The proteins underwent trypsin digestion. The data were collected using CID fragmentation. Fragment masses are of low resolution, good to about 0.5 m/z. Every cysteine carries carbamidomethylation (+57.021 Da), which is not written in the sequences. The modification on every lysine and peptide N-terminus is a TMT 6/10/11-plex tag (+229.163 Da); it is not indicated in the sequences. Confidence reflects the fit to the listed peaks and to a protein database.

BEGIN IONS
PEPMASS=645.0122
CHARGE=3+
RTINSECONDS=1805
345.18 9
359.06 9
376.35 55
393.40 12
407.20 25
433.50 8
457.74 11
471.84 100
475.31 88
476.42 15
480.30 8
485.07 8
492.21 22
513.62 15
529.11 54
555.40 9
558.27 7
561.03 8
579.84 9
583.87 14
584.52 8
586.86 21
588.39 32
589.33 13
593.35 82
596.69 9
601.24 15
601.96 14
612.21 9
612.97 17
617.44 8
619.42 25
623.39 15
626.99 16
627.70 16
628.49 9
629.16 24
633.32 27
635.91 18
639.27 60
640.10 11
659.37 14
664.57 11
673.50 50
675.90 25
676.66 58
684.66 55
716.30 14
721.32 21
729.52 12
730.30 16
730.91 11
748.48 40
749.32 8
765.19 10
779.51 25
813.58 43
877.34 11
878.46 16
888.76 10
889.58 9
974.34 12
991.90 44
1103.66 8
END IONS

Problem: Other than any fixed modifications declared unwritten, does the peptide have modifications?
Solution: No, nothing to report.

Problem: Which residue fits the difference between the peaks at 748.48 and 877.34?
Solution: The observed gap, 128.86, agrees with the residue mass of glutamate (E), 129.04.

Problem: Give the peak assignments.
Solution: [(471.84, "b(6)^2+"), (475.31, "y(2)"), (593.35, "b(8)^2+"), (639.27, "precursor-18^3+"), (376.35, "y(1)"), (529.11, "b(7)^2+"), (673.50, "b(9)^2+"), (813.58, "b(5)"), (748.48, "y(4)"), (588.39, "y(3)"), (407.20, "b(5)^2+"), (476.42, "y(2) 13C"), (589.33, "y(3) 13C"), (877.34, "y(5)"), (561.03, "y(7)^2+"), (749.32, "y(4) 13C"), (584.52, "b(8)-18^2+")]

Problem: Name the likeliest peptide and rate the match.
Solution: EGLFHENECIVK
Confidence in the match: 0.99

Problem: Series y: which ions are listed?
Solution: y1, y2, y3, y4, y5 and y7.